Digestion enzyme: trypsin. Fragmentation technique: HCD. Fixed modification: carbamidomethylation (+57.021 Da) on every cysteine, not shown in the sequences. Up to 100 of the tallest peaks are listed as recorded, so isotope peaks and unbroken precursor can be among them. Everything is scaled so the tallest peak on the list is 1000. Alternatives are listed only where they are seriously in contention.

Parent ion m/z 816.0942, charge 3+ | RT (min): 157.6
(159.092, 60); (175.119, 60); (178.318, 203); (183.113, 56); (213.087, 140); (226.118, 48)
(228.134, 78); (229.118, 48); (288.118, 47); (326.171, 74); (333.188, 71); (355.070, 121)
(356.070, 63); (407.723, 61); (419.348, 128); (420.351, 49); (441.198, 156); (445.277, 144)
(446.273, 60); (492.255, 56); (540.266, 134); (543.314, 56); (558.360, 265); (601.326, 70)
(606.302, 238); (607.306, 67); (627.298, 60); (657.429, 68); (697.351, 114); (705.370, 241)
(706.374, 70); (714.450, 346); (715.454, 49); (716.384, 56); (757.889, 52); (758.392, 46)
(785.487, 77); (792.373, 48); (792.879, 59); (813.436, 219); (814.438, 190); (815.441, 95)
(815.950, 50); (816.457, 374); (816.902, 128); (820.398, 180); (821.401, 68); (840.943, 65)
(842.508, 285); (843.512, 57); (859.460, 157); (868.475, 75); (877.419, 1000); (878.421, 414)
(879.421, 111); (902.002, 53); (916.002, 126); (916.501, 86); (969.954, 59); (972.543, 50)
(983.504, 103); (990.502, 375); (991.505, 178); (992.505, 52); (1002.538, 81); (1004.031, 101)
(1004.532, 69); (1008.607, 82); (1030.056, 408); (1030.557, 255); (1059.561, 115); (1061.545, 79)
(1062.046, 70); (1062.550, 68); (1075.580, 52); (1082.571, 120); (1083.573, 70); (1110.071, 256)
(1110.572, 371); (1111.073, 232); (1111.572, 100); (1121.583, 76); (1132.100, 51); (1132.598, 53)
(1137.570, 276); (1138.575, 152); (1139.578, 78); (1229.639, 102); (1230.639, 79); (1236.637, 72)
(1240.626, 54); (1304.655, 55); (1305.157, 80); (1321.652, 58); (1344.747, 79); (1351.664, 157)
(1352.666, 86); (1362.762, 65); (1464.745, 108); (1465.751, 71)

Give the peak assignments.
175.119 = y1 +R; 333.188 = y3 +AS; 446.273 = y4 +I; 606.302 = y5 +C; 705.370 = y6 +V; 820.398 = y7 +D; 877.419 = y8 +G; 990.502 = y9 +L; 1137.570 = y10 +F; 1236.637 = y11 +V; 1351.664 = y12 +D; 1464.745 = y13 +I; 1004.031 = y18 2+; 1061.545 = y19 2+ +D; 1110.071 = y20 2+ +P; 228.134 = b3 +AGV; 326.171 = PDL internal; 441.198 = PDLD internal; 540.266 = PDLDV internal; 627.298 = PDLDVS internal; 607.306 = y5 isotope; 706.374 = y6 isotope; 821.401 = y7 isotope; 878.421 = y8 isotope; 879.421 = y8 2nd isotope; 991.505 = y9 isotope; 992.505 = y9 2nd isotope; 1004.532 = y18 2+ isotope; 1062.046 = y19 2+ isotope; 1062.550 = y19 2+ 2nd isotope; 1110.572 = y20 2+ isotope; 1111.073 = y20 2+ 2nd isotope; 1111.572 = y20 2+ 3rd isotope; 1138.575 = y10 isotope; 1139.578 = y10 2nd isotope; 1352.666 = y12 isotope; 1465.751 = y13 isotope

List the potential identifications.
AGVPDLDVSKIDVFLGDVCIASR (99%)